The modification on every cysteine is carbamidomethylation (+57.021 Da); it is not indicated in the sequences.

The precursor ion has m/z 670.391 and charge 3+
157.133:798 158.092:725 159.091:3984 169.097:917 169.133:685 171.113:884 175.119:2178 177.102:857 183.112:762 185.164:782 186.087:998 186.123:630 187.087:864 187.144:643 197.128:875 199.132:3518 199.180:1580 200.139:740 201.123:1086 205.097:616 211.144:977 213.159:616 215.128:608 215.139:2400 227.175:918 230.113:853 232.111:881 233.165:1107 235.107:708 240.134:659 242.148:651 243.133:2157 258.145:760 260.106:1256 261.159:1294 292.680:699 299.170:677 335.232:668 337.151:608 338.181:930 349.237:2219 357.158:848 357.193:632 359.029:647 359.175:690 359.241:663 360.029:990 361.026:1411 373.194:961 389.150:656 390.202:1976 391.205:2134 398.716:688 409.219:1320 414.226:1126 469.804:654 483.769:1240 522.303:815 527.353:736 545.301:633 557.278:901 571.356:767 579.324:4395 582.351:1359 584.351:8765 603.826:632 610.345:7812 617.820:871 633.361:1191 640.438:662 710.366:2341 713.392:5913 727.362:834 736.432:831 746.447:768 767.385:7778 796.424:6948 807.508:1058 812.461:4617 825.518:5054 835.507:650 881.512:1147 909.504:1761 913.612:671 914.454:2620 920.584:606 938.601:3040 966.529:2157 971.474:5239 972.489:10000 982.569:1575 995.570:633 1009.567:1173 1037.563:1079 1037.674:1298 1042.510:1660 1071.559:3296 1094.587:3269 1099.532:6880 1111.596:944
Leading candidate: NALKLLTAIVCVEPQLAR
Assignment confidence: very strong, 99%
Mods: only the fixed ones | Molecular formula: C89H157N25O25S | Calculated mass: 2008.1503 Da | Explained intensity: 30% | Backbone bonds with an ion: 10 of 17 | Organism: Drosophila melanogaster | Measured neutral mass: 2008.151 Da | Order not fixed by the main ion series: N1-A2, K4-A8, P14-Q15, L16-A17
Peak annotations: 158.092 a2 | 175.119 y1 | 186.087 b2 | 292.680 y5 2+ | 299.170 b3 | 359.175 internal VCV | 359.241 y3 | 389.150 internal CVE | 469.804 b9 2+ | 584.351 y5 | 713.392 y6 | 807.508 b8-H2O | 812.461 y7 | 825.518 b8 | 909.504 b17-NH3 2+ | 920.584 b9-H2O | 938.601 b9 | 972.489 y8 | 1037.674 b10 | 1071.559 y9
Another precursor seems to contribute: RAWPVWLGAGFGMGIAYR, 3+, precursor 670.02. Ions: 338.181 y2 | 409.219 y3 | 414.226 b3 | 522.303 y4 | 579.324 y5 | 610.345 b5 | 710.366 y6 | 767.385 y7 | 796.424 b6 | 914.454 y8 | 966.529 b8 | 971.474 y9 | 1037.563 b9 | 1042.510 y10 | 1094.587 b10 | 1099.532 y11

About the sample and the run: The sample analysed here came from Drosophila melanogaster. Recorded for this sample: material: ovary; genotype: transgenic Zucchini-TurboID; treatment: bait: Zucchini-TurboID; extract: streptavidin-enriched biotinylated peptides. enzyme=trypsin. Fragmentation was carried out by HCD, with Orbitrap Eclipse as the instrument.